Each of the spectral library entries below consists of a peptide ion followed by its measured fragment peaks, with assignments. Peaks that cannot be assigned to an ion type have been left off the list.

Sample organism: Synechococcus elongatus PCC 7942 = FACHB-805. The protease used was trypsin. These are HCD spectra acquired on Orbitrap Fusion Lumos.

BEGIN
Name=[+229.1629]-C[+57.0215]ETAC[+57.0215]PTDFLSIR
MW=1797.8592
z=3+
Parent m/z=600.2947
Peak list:
120.081 (int. 14) <Imm-F>
133.043 (int. 100) <Imm-C(cam)>
158.092 (int. 5) <y1-NH3>
171.113 (int. 16) <int. PT-CO>
173.129 (int. 5) <int. LS-CO>
175.119 (int. 28) <y1>
181.097 (int. 3) <int. PT-H2O>
199.108 (int. 7) <int. PT>
201.124 (int. 4) <int. LS>
230.170 (int. 11) <tag ion>
235.108 (int. 3) <int. DF-CO>
263.103 (int. 4) <int. DF>
271.177 (int. 4) <y2-NH3>
288.203 (int. 5) <y2>
296.124 (int. 5) <int. PTD-H2O>
314.135 (int. 13) <int. PTD>
358.209 (int. 5) <y3-NH3>
362.206 (int. 5) <a1>
375.235 (int. 16) <y3>
390.201 (int. 19) <b1>
461.203 (int. 6) <int. PTDF>
474.762 (int. 6) <y8++>
488.319 (int. 18) <y4>
491.249 (int. 8) <a2>
519.244 (int. 35) <b2>
574.288 (int. 3) <int. PTDFL>
592.297 (int. 12) <a3>
602.281 (int. 24) <b3-H2O>
620.292 (int. 71) <b3>
635.388 (int. 47) <y5>
663.334 (int. 27) <a4>
673.318 (int. 9) <b4-H2O>
691.329 (int. 91) <b4>
750.417 (int. 34) <y6>
823.365 (int. 22) <a5>
833.451 (int. 4) <y7-H2O>
851.360 (int. 29) <b5>
851.463 (int. 33) <y7>
930.505 (int. 17) <y8-H2O>
948.515 (int. 77) <y8>
1108.546 (int. 5) <y9>
END
Match probability: 99%